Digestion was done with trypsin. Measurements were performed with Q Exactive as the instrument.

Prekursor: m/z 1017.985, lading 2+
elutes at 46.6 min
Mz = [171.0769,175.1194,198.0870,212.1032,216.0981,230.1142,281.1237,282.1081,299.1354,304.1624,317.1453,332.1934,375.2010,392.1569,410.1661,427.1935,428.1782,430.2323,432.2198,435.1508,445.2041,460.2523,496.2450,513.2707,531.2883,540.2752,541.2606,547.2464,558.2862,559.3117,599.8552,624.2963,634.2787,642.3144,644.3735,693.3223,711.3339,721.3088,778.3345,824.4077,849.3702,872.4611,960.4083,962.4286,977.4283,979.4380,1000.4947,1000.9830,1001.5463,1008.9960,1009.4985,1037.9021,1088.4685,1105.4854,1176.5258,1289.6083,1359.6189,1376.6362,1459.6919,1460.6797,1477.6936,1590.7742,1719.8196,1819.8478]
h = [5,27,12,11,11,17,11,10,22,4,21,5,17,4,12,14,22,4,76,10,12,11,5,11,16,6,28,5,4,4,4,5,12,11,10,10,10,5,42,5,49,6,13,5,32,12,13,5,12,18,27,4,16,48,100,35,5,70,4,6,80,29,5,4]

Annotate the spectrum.
175.1194 y(1) | 198.0870 b(2)-H2O | 212.1032 int TQ-H2O | 216.0981 b(2) | 230.1142 int TQ | 299.1354 b(3)-H2O | 304.1624 y(2) | 317.1453 b(3) | 375.2010 y(3) | 427.1935 b(4)-H2O | 428.1782 b(4)-NH3 | 430.2323 int STQL | 432.2198 y(4) | 445.2041 b(4) | 540.2752 b(5)-H2O | 541.2606 b(5)-NH3 | 547.2464 y(5) | 558.2862 b(5) | 634.2787 y(6) | 642.3144 b(6)-NH3 | 721.3088 y(7) | 778.3345 y(8) | 849.3702 y(9) | 960.4083 y(10)-NH3 | 977.4283 y(10) | 1088.4685 y(11)-NH3 | 1105.4854 y(11) | 1176.5258 y(12) | 1289.6083 y(13) | 1359.6189 y(14)-NH3 | 1376.6362 y(14) | 1477.6936 y(15) | 1590.7742 y(16)

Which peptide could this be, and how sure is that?
QSTQLTSLAQQAGSSDGAER
Confidence: 0.99

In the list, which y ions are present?
y1, y2, y3, y4, y5, y6, y7, y8, y9, y10, y11, y12, y13, y14, y15 and y16.

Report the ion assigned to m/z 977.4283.
The peak at m/z 977.4283 is the ion y(10), which here means the last 10 residues (QAGSSDGAER), charge 1+.

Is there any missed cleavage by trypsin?
No.

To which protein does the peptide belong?
BSD domain-containing protein (DPMN_044294, A0A9D4D206), residues 226 to 245.